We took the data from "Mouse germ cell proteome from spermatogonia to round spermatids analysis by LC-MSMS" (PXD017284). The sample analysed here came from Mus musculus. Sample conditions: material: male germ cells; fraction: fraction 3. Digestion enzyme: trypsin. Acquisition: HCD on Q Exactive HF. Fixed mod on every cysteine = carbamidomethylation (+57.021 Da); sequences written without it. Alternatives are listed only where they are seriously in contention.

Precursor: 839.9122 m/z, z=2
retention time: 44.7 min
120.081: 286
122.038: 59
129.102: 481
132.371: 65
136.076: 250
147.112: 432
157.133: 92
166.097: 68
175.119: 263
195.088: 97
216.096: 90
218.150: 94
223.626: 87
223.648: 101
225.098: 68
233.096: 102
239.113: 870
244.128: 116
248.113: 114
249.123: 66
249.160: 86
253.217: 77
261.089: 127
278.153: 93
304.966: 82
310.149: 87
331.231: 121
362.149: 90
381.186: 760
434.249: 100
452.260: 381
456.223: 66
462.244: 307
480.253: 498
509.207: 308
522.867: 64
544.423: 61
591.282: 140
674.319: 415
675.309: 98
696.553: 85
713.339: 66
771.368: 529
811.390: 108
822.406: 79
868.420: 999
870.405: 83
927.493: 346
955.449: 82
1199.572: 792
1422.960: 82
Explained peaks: y8 (868.420) | b2 (239.113) | y11 (1199.572) | b4 (381.186) | y7 (771.368) | b5 (480.253) | y1-H2O (129.102) | y1 (147.112) | y6 (674.319) | a5 (452.260) | b5-H2O (462.244) | imm. F (120.081) | y11-H2O++ (591.282) | internal-TAA (244.128) | y2 (278.153) | b3 (310.149) | y9 (955.449)
Best candidate: HTAAVPFSPPPPSDMK (prob. 99%)
Modifications: none; Mass error: -5.1 ppm; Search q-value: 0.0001; Precursor neutral mass: 1677.810 Da; Residues the ladder does not order: H1-T2, P6-F7, P11-D14